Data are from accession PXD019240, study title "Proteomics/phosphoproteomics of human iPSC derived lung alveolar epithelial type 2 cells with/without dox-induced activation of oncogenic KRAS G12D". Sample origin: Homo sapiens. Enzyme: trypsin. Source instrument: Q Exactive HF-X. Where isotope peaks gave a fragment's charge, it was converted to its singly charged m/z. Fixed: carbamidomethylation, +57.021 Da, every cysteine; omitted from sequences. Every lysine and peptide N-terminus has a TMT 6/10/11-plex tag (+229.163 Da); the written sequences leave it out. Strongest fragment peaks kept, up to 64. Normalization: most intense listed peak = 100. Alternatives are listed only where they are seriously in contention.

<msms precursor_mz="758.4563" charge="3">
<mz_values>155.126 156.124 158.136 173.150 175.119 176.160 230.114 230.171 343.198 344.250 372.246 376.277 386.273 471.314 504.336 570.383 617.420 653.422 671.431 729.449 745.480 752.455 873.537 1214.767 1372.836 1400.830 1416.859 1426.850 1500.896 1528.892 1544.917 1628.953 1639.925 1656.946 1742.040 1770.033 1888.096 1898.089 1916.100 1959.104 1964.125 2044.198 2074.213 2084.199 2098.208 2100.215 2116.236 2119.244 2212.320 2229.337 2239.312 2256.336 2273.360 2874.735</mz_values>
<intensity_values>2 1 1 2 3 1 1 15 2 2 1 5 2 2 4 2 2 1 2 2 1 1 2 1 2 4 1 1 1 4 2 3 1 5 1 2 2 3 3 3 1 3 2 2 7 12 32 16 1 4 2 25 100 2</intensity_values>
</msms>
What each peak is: 376.277 = y1 +K; 504.336 = y2 +Q; 617.420 = y3 +I; 745.480 = y4 +Q; 873.537 = y5 +Q; 1416.859 = y8 +KGE; 1544.917 = y9 +Q; 1888.096 = y12 +LTE; 386.273 = b1 +R; 729.449 = b4 +LTE; 1214.767 = b6 +QK; 1400.830 = b8 +GE; 1528.892 = b9 +Q; 1656.946 = b10 +Q; 1770.033 = b11 +I; 1898.089 = b12 +Q; 1639.925 = b10-NH3; 1372.836 = a8; 1500.896 = a9; 1628.953 = a10; 1742.040 = a11; 752.455 = prec-H2O+++; 2273.360 = prec; 230.171 = intact tag
Putative peptide: RLTEQKGEQQIQK - 90%
Modified residues: only the fixed ones; Molecular formula: C90[13C]12H176N25[15N]3O29; Matched intensity: 54%; Taxon: Homo sapiens; Precursor neutral mass: 2272.347 Da; Residues the ladder does not order: L2-E4, G7-E8